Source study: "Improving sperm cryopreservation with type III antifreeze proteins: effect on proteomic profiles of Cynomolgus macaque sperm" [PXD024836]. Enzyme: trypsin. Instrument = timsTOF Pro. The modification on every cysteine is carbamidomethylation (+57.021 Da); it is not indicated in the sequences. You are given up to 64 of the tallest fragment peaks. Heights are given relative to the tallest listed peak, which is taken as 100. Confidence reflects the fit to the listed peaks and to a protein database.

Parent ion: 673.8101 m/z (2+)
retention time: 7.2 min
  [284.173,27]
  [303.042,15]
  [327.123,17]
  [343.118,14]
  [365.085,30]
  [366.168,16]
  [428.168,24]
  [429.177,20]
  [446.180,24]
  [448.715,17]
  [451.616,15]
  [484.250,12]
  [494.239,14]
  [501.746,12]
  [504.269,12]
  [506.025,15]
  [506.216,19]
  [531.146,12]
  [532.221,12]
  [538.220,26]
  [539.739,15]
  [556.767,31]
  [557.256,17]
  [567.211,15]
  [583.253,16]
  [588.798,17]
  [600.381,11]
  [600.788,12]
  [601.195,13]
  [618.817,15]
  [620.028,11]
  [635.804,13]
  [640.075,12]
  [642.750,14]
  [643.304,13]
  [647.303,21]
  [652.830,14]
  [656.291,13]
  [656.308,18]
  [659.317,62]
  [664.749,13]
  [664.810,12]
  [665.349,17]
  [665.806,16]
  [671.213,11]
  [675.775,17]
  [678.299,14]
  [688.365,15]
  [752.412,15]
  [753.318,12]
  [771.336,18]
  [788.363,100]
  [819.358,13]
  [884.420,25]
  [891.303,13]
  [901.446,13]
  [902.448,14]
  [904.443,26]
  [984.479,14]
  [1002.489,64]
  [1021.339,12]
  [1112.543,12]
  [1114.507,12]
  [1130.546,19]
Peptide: ESQTLENNFHK [confident]
PTMs: none; Mass error: -15.3 ppm; Bonds covered: 6 of 10; Observed mass: 1345.606 Da; Residues whose order the peaks leave open: E1-S2, N7-F9, H10-K11
Interpreted peaks: y2 (284.173), b3-H2O (327.123), b4-H2O (428.168), b4 (446.180), y8 2+ (501.746), y9-H2O 2+ (556.767), y9-NH3 2+ (557.256), y10-NH3 2+ (600.788), y5 (659.317), parent-H2O 2+ (664.810), y6-NH3 (771.336), y6 (788.363), y7-NH3 (884.420), y7 (901.446), y7 M+1 (902.448), y8-H2O (984.479), y8 (1002.489), y9-H2O (1112.543), y9 (1130.546)